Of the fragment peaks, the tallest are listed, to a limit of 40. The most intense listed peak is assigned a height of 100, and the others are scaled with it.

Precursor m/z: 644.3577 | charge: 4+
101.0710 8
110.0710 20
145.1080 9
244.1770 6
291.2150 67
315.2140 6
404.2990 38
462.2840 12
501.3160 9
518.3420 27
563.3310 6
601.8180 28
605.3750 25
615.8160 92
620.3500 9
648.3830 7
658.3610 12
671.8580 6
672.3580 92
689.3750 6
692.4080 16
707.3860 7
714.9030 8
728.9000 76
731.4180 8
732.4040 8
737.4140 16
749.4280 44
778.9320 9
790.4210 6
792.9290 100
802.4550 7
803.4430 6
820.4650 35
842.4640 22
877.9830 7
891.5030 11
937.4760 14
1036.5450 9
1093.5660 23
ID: [+144.1021]-VAFTGSTEVGHLIQVAAGSSNLK[+144.1021]
Conf.: confident, 99%
Modified residues: an iTRAQ 4-plex tag on the N-terminus and an iTRAQ 4-plex tag on K23
Elemental formula: C108[13C]6H188N30[15N]2O35
Bonds covered: 21 of 22
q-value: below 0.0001
From protein: Aldehyde dehydrogenase, mitochondrial (Aldh2, P47738)
Residues: 260-282
Organism: Mus musculus
Stretches of unproven order: T7-E8
Peak identities:
imm(Q)	101.0710
imm(H)	110.0710
intact tag	145.1080
b1	244.1770
y1	291.2150
b2	315.2140
y2	404.2990
b3	462.2840
y3-17	501.3160
y3	518.3420
b4	563.3310
y4	605.3750
b11^2+	615.8160
b5	620.3500
b12^2+	672.3580
b6-18	689.3750
y5	692.4080
b6	707.3860
b13^2+	728.9000
y6-18	731.4180
y6-17	732.4040
y6	749.4280
b7-18	790.4210
b14^2+	792.9290
y7-18	802.4550
y7-17	803.4430
y7	820.4650
b15^2+	842.4640
b16^2+	877.9830
y8	891.5030
b8	937.4760
b9	1036.5450
b10	1093.5660

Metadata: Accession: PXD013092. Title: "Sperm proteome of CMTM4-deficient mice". The material is from Mus musculus. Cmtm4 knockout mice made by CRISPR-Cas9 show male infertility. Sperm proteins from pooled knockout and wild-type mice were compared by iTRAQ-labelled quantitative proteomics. Recorded for this sample: material: sperm; itraq mix: Cmtm4 knockout and wild type. Proteins were cut into peptides with trypsin. Recorded on Q Exactive.